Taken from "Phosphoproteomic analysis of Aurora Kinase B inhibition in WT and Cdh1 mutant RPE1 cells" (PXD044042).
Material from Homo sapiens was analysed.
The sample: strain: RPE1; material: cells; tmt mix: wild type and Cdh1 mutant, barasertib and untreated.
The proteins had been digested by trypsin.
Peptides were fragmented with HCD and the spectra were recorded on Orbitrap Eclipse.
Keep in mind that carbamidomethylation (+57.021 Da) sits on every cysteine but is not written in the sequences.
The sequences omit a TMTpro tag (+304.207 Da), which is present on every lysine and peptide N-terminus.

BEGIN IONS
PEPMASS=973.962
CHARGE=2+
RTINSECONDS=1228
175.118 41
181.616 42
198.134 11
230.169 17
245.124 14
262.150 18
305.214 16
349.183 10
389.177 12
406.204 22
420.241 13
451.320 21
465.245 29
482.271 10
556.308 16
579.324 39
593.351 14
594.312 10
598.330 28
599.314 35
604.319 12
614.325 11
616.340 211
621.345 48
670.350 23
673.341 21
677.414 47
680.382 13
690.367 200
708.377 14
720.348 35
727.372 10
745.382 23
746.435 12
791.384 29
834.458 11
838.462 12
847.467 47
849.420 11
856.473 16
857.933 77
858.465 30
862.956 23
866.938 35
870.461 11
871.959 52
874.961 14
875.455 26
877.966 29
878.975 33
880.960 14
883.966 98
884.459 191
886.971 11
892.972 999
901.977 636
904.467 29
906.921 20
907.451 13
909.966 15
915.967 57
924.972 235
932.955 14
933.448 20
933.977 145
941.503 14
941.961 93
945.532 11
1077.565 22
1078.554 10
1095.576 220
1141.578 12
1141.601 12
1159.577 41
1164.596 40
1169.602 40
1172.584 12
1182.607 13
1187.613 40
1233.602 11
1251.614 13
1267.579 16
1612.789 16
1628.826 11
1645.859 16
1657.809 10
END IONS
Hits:
1. CRS(+79.97)PGM(+15.99)LEPLGSSR [0.99]
Modifications: phosphorylation on S3 and oxidation on M6; Elemental formula: C70[13C]7H133N22[15N]2O28PS2; Bond coverage: 10 of 13; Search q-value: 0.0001; Measured neutral mass: 1945.909 Da; Stretches of unproven order: P4-M6, P9-L10
Peak assignments:
175.118,y1+ +R
262.150,y2+ +S
349.183,y3+ +S
406.204,y4+ +G
616.340,y6+ +PL
745.382,y7+ +E
858.465,y8+ +L
1159.577,y11+ +PGM(+15.99)
465.245,b1+ +C
621.345,b2+ +R
245.124,y2-NH3+
389.177,y4-NH3+
598.330,y6-H2O+
599.314,y6-NH3+
727.372,y7-H2O+
941.503,y9-CH4SO+
1095.576,y11-CH4SO+
604.319,b2-NH3+
690.367,b3-H3PO4+
1233.602,b8-H3PO4+
1267.579,b8-CH4SO+
593.351,a2+
924.972,precursor-H3PO4++
941.961,precursor-CH4SO++
305.214,whole tag